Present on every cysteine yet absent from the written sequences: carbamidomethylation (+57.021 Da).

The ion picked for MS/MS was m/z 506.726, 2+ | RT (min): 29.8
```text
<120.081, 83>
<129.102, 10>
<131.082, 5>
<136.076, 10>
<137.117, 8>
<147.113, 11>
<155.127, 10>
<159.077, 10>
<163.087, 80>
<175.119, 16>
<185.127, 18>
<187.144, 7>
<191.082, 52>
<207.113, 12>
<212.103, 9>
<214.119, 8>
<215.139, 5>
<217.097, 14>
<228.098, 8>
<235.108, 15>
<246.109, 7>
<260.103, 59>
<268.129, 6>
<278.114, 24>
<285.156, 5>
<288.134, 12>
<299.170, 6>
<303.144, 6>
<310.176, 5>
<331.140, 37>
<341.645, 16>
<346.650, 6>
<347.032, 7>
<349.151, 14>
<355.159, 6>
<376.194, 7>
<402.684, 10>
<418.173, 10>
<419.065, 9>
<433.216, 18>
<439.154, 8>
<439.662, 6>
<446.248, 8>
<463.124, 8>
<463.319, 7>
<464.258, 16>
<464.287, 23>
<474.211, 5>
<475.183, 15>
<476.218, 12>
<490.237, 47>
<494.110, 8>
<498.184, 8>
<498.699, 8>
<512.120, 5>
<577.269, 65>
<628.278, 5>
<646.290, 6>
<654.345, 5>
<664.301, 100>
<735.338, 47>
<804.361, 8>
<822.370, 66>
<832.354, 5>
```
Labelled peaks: 175.119 is y1, 376.194 is y4, 433.216 is y5, 490.237 is y6, 577.269 is y7, 664.301 is y8, 735.338 is y9, 822.370 is y10, 191.082 is b1, 278.114 is b2, 349.151 is b3, 646.290 is y8-H2O, 804.361 is y10-H2O, 402.684 is y10-H2O 2+, 260.103 is b2-H2O, 331.140 is b3-H2O, 418.173 is b4-H2O, 163.087 is a1, 131.082 is int SA-CO, 159.077 is int SA, 228.098 is int SAS-H2O, 246.109 is int SAS, 120.081 is F immonium
Putative peptide: [Carbamyl]-FSASSGGGGSR, high, 99%
PTMs: carbamylation on the N-terminus; Calculated mass: 1011.4370 Da; Share of listed intensity explained: 68%; Backbone bonds with an ion: 8 of 10; Taxon: Homo sapiens; Observed mass: 1011.437 Da; Residues whose order the peaks leave open: G8-S10

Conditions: The sample comes from Homo sapiens. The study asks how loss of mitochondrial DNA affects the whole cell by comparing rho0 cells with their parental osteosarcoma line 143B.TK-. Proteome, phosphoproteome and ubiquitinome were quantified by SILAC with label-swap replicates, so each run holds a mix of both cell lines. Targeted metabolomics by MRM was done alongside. Recorded for this sample: material: cells; strain: 143B.TK- and its rho0 derivative (mixed); method: SILAC labelling, Q Exactive; silac mix: rho0 cells versus parental 143B.TK- cells. Proteins were cut into peptides with trypsin. Precursor fragmentation: HCD.